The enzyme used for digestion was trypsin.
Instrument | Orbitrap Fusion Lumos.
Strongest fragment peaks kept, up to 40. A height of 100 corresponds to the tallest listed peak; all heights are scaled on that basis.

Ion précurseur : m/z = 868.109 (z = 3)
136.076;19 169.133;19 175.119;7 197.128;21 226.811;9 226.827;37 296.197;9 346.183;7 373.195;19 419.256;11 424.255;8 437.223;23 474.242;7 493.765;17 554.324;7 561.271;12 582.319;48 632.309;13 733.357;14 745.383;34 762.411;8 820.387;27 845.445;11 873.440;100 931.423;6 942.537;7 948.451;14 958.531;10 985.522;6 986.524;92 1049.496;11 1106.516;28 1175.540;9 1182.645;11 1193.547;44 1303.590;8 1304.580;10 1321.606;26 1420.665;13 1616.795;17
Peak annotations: 175.119 = y1+ | 346.183 = y3+ | 474.242 = y4+ | 561.271 = y5+ | 632.309 = y6+ | 733.357 = y7+ | 820.387 = y8+ | 948.451 = y9+ | 1049.496 = y10+ | 1106.516 = y11+ | 1193.547 = y12+ | 1321.606 = y13+ | 1420.665 = y14+ | 1616.795 = y16+ | 419.256 = b1+ | 582.319 = b2+ | 745.383 = b3+ | 873.440 = b4+ | 986.524 = b5+ | 1182.645 = b7+ | 931.423 = y9-NH3+ | 1175.540 = y12-H2O+ | 1303.590 = y13-H2O+ | 1304.580 = y13-NH3+ | 554.324 = a2+ | 845.445 = a4+ | 958.531 = a5+ | 169.133 = internal PV-CO | 197.128 = internal PV | 296.197 = internal PVV | 424.255 = internal PVVQ | 136.076 = imm Y
Possible sequences:
#1 [TMTpro]-NYYQLPVVQSGTQSTASQGNR, probability 99%
Formula: C105[13C]7H177N31[15N]2O38
Calculated mass: 2601.3108 Da
Intensity explained: 84%
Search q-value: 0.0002
Neutral mass: 2601.305 Da
Order not fixed by the main ion series: P6-V7, G19-N20